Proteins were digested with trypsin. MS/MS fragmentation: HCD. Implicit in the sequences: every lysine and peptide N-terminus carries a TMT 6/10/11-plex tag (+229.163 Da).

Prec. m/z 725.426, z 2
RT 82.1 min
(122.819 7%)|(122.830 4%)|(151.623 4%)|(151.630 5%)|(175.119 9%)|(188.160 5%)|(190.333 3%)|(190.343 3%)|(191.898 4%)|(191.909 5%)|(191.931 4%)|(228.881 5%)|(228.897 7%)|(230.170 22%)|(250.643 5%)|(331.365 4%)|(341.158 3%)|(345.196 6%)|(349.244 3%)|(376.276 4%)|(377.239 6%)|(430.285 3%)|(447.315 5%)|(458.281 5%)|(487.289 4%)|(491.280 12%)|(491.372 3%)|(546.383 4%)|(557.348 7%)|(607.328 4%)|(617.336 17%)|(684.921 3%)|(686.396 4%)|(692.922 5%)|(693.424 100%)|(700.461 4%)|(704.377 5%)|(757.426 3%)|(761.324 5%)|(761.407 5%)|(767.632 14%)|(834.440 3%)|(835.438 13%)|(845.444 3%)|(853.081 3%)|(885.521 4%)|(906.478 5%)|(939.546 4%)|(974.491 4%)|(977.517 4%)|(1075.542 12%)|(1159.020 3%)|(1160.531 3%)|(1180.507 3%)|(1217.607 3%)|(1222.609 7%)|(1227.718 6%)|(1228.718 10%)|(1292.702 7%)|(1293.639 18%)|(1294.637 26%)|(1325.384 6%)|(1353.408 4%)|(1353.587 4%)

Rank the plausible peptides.
DLVEAM(+15.99)VAK
How sure: very strong
Next best: -

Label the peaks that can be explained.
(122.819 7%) [none]|(122.830 4%) [none]|(151.623 4%) [none]|(151.630 5%) [none]|(175.119 9%) [none]|(188.160 5%) [none]|(190.333 3%) [none]|(190.343 3%) [none]|(191.898 4%) [none]|(191.909 5%) [none]|(191.931 4%) [none]|(228.881 5%) [none]|(228.897 7%) [none]|(230.170 22%) [tag ion]|(250.643 5%) [none]|(331.365 4%) [none]|(341.158 3%) [none]|(345.196 6%) [b1]|(349.244 3%) [none]|(376.276 4%) [y1]|(377.239 6%) [none]|(430.285 3%) [a2]|(447.315 5%) [y2]|(458.281 5%) [b2]|(487.289 4%) [none]|(491.280 12%) [none]|(491.372 3%) [none]|(546.383 4%) [y3]|(557.348 7%) [b3]|(607.328 4%) [none]|(617.336 17%) [none]|(684.921 3%) [none]|(686.396 4%) [b4]|(692.922 5%) [none]|(693.424 100%) [y4]|(700.461 4%) [y5-CH4SO]|(704.377 5%) [none]|(757.426 3%) [b5]|(761.324 5%) [none]|(761.407 5%) [none]|(767.632 14%) [none]|(834.440 3%) [none]|(835.438 13%) [none]|(845.444 3%) [none]|(853.081 3%) [none]|(885.521 4%) [none]|(906.478 5%) [none]|(939.546 4%) [none]|(974.491 4%) [none]|(977.517 4%) [none]|(1075.542 12%) [none]|(1159.020 3%) [none]|(1160.531 3%) [none]|(1180.507 3%) [none]|(1217.607 3%) [none]|(1222.609 7%) [none]|(1227.718 6%) [none]|(1228.718 10%) [none]|(1292.702 7%) [none]|(1293.639 18%) [none]|(1294.637 26%) [none]|(1325.384 6%) [none]|(1353.408 4%) [none]|(1353.587 4%) [none]
Likely interfering peptide: FTELDAAQTAR [z=2] - y1 175.119, b3 607.328, y6 617.336, b5 835.438, y8 845.444, b6 906.478, y9 974.491, b7 977.517, y10 1075.542